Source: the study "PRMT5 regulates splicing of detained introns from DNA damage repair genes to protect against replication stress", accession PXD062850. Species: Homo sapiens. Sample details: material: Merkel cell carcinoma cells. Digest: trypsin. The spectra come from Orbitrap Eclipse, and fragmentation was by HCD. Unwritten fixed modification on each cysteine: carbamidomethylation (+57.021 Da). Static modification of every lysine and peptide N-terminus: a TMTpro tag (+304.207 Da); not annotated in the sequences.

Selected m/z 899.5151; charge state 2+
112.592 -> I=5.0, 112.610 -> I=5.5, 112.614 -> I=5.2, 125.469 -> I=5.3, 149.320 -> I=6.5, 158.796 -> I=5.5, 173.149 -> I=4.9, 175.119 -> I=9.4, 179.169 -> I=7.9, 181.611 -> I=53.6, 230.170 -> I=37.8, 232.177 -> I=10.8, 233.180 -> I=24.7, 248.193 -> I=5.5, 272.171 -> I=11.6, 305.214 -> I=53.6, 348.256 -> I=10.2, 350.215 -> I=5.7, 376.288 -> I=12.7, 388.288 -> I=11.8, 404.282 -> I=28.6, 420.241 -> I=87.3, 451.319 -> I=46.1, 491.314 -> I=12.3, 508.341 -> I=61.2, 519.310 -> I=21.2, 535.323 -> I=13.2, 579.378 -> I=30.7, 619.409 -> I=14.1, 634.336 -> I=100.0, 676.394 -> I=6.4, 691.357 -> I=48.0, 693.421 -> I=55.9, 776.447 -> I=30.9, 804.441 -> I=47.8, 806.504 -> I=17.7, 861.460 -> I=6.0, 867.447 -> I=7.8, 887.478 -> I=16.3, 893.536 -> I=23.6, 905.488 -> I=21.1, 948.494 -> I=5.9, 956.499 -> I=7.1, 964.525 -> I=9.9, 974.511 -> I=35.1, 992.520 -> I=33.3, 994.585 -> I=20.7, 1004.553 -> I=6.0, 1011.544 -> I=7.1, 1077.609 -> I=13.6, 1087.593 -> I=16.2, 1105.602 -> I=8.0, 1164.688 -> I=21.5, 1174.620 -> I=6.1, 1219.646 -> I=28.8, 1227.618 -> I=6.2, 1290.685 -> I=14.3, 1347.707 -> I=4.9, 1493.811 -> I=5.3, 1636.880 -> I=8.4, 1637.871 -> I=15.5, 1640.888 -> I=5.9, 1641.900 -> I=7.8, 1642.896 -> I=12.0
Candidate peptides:
* DVDGLTSINAGK [0.99]
Molecular formula: C65[13C]14H134N16[15N]4O26; Precursor error: +1.5 ppm; Explained intensity: 69%; Backbone bonds with an ion: 11 of 11; Protein: C-1-tetrahydrofolate synthase, cytoplasmic (MTHFD1, P11586); Protein's organism: Homo sapiens; Observed mass: 1797.016 Da; Order taken from the database: none
Peaks accounted for:
112.592 -> I=5.0 = unknown, 112.610 -> I=5.5 = unknown, 112.614 -> I=5.2 = unknown, 125.469 -> I=5.3 = unknown, 149.320 -> I=6.5 = unknown, 158.796 -> I=5.5 = unknown, 173.149 -> I=4.9 = unknown, 175.119 -> I=9.4 = unknown, 179.169 -> I=7.9 = unknown, 181.611 -> I=53.6 = unknown, 230.170 -> I=37.8 = unknown, 232.177 -> I=10.8 = unknown, 233.180 -> I=24.7 = unknown, 248.193 -> I=5.5 = unknown, 272.171 -> I=11.6 = unknown, 305.214 -> I=53.6 = whole tag, 348.256 -> I=10.2 = unknown, 350.215 -> I=5.7 = unknown, 376.288 -> I=12.7 = unknown, 388.288 -> I=11.8 = unknown, 404.282 -> I=28.6 = unknown, 420.241 -> I=87.3 = b1, 451.319 -> I=46.1 = y1, 491.314 -> I=12.3 = a2, 508.341 -> I=61.2 = y2, 519.310 -> I=21.2 = b2, 535.323 -> I=13.2 = unknown, 579.378 -> I=30.7 = y3, 619.409 -> I=14.1 = unknown, 634.336 -> I=100.0 = b3, 676.394 -> I=6.4 = y4-NH3, 691.357 -> I=48.0 = b4, 693.421 -> I=55.9 = y4, 776.447 -> I=30.9 = a5, 804.441 -> I=47.8 = b5, 806.504 -> I=17.7 = y5, 861.460 -> I=6.0 = unknown, 867.447 -> I=7.8 = unknown, 887.478 -> I=16.3 = b6-H2O, 893.536 -> I=23.6 = y6, 905.488 -> I=21.1 = b6, 948.494 -> I=5.9 = unknown, 956.499 -> I=7.1 = unknown, 964.525 -> I=9.9 = a7, 974.511 -> I=35.1 = b7-H2O, 992.520 -> I=33.3 = b7, 994.585 -> I=20.7 = y7, 1004.553 -> I=6.0 = unknown, 1011.544 -> I=7.1 = unknown, 1077.609 -> I=13.6 = a8, 1087.593 -> I=16.2 = b8-H2O, 1105.602 -> I=8.0 = b8, 1164.688 -> I=21.5 = y9, 1174.620 -> I=6.1 = unknown, 1219.646 -> I=28.8 = b9, 1227.618 -> I=6.2 = unknown, 1290.685 -> I=14.3 = b10, 1347.707 -> I=4.9 = b11, 1493.811 -> I=5.3 = unknown, 1636.880 -> I=8.4 = unknown, 1637.871 -> I=15.5 = unknown, 1640.888 -> I=5.9 = unknown, 1641.900 -> I=7.8 = unknown, 1642.896 -> I=12.0 = unknown